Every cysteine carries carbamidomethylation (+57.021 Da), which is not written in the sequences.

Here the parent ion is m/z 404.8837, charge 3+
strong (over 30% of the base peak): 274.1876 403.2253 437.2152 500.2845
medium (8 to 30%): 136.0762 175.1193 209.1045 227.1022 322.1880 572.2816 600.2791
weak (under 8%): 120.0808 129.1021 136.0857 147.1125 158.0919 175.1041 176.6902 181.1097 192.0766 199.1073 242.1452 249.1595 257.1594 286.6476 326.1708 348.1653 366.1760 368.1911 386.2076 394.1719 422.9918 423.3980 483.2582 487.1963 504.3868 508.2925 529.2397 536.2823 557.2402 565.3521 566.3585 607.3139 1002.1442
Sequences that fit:
1. AHLDYIPEVR (confident)
PTMs: none
Calculated monoisotopic mass: 1211.6299 Da
Mass error: -0.5 ppm
Cleavages seen: 7 of 9
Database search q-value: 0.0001
Protein: CLK4-associating serine/arginine rich protein isoform X1 (LOC113495592, A0A7E5VPU7)
Protein positions: 84-93
Species: Trichoplusia ni
Peaks accounted for: 136.08 is imm Y; 158.09 is y1-NH3; 175.12 is y1; 181.11 is a2; 199.11 is int(PE-CO); 209.10 is b2; 227.10 is int(PE); 257.16 is y2-NH3; 274.19 is y2; 322.19 is b3; 326.17 is int(PEV); 366.18 is int(HLD); 386.21 is y3-NH3; 437.22 is b4; 483.26 is y4-NH3; 500.28 is y4; 529.24 is int(HLDY); 572.28 is a5; 600.28 is b5

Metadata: Species in the dataset: Spodoptera frugiperda and Trichoplusia ni. Recorded for this sample: strain: High Five; material: cells; extract: tryptic peptides, high pH reversed-phase prefractionated; method: MaxQuant Andromeda peak list, HCD FTMS. Proteolytic enzyme: trypsin. Fragments with a clear isotope pattern were recalculated as singly charged ions.